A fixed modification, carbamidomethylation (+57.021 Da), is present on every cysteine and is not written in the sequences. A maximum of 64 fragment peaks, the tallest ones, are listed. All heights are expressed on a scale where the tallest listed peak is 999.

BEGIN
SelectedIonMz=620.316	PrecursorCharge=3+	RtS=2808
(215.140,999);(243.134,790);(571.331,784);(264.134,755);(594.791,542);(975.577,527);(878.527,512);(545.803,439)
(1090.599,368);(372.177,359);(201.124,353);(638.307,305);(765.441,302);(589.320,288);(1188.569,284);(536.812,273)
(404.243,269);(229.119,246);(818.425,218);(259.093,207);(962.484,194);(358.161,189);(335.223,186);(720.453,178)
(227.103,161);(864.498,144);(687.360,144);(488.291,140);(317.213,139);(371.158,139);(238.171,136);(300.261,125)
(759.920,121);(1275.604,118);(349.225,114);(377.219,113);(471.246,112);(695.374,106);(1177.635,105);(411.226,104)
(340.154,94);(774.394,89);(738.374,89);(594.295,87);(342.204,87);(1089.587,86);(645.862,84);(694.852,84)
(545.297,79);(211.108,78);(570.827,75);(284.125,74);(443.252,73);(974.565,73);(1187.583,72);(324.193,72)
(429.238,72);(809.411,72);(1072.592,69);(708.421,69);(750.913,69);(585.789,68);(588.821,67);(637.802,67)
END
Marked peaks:
* 238.171 = y2
* 335.223 = y3
* 818.425 = y7
* 962.484 = y9
* 1188.569 = y11
* 594.791 = y11(2+)
* 1275.604 = y12
* 638.307 = y12(2+)
* 694.852 = y13(2+)
* 243.134 = b2
* 372.177 = b3
* 471.246 = b4
* 317.213 = y3-18
* 404.243 = y4-98
* 720.453 = y7-98
* 864.498 = y9-98
* 1090.599 = y11-98
* 545.803 = y11-98(2+)
* 585.789 = y11-18(2+)
* 1177.635 = y12-98
* 589.320 = y12-98(2+)
* 645.862 = y13-98(2+)
* 759.920 = y15-98(2+)
* 215.140 = a2
* 443.252 = a4
* 201.124 = LS internal
* 211.108 = EV-18 internal
* 227.103 = PE internal
* 229.119 = EV internal
* 259.093 = EE internal
* 284.125 = PEG internal
* 324.193 = EVL-18 internal
* 340.154 = EEV-18 internal
* 342.204 = EVL internal
* 358.161 = EEV internal
* 371.158 = SPEG internal
* 429.238 = EVLS internal
Putative IDs:
#1 IEEVLSPEGSPSK[+4.0251]S[+79.9663]PSK[+4.0251] (fairly high, 90%)
#2 IEEVLSPEGSPS[+79.9663]K[+4.0251]SPSK[+4.0251] (very low, 5%)
Too few site-determining ions to place the modification firmly.
Modifications: a SILAC label on K13, phosphorylation on S14 and a SILAC label on K17
Matched intensity: 62%
Backbone bonds with an ion: 9 of 16
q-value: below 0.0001
Species: Homo sapiens
Observed mass: 1857.926 Da

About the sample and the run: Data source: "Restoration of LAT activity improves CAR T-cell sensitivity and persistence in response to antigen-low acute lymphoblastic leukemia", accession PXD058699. The biological material was derived from Homo sapiens. Sample details: strain: Jurkat (CD22BBz CAR clone) co-incubated with NALM6; material: cells; time: 15 min co-incubation; extract: phosphopeptides (TiO2 and Fe-NTA enrichment); fraction: high pH fraction 5. The digest was prepared with trypsin. These are HCD spectra acquired on Q Exactive HF-X.